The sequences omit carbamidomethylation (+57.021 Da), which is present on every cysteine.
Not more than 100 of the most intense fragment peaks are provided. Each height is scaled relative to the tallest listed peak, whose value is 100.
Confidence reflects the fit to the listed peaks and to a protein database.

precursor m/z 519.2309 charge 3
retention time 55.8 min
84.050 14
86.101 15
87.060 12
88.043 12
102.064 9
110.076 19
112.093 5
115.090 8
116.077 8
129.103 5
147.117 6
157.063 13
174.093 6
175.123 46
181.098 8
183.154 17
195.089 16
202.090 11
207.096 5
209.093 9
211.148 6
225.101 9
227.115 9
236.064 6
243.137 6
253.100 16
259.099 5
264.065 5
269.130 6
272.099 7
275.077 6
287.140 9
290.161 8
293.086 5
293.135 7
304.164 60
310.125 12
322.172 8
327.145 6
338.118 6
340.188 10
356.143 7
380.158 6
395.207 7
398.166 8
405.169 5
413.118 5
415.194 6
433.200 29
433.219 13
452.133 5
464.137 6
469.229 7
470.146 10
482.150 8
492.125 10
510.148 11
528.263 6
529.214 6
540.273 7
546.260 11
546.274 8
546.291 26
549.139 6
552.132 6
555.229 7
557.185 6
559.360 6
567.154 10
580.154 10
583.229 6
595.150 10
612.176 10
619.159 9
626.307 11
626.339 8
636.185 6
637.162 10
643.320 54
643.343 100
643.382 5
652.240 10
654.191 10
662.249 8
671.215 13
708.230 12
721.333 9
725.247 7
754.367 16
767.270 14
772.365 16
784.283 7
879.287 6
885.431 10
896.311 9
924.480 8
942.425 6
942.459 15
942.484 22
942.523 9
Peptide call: NSCDHGIEPLEER
Reliability: 0.99
Formula: C62H98N20O25S | Monoisotopic mass: 1554.6733 Da | Precursor error: -1.5 ppm | Intensity explained: 35% | Bonds covered: 9 of 12 | Protein match: Sensor histidine kinase CheAY (cheAY, O25153) | Position in protein: 385-397 | Neutral mass: 1554.671 Da
Interpreted peaks: 643.34 -> y5, 304.16 -> y2, 433.20 -> y3, 546.29 -> y4, 942.48 -> y8, 772.37 -> y6, 754.37 -> y6-H2O, 767.27 -> b7-NH3, 671.22 -> b6, 626.31 -> y5-NH3, 340.19 -> internal IEP, 470.15 -> internal CDHG, 654.19 -> b6-NH3, 896.31 -> b8-NH3, 287.14 -> y2-NH3, 721.33 -> y12^2, 924.48 -> y8-H2O, 322.17 -> y5^2, 540.27 -> y9^2, 469.23 -> internal EPLE, 415.19 -> y3-H2O

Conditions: Protein digestion was performed with trypsin.